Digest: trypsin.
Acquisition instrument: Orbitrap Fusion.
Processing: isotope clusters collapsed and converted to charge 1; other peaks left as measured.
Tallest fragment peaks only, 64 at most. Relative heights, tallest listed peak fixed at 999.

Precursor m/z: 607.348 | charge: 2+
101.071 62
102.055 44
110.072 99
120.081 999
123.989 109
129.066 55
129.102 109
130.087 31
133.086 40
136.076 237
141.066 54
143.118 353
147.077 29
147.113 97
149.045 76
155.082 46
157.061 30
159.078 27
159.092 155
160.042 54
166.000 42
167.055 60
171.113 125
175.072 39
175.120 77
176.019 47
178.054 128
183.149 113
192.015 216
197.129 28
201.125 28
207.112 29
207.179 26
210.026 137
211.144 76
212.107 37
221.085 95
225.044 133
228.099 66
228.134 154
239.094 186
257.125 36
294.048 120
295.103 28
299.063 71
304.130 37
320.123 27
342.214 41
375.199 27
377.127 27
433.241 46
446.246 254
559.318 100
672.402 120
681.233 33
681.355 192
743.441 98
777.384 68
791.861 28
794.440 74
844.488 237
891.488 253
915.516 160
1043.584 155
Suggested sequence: GIGAATALLAAER (very strong, 99%)
PTMs: none
Formula: C52H92N16O17
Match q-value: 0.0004
Stretches of unproven order: G1-I2, L9-A10, A11-E12
Annotation:
mz,ion
143.118,a2
844.488,y8
1043.584,y11
228.134,b3
171.113,b2
672.402,y6
559.318,y5
743.441,y7
175.120,y1
102.055,immonium E
375.199,y3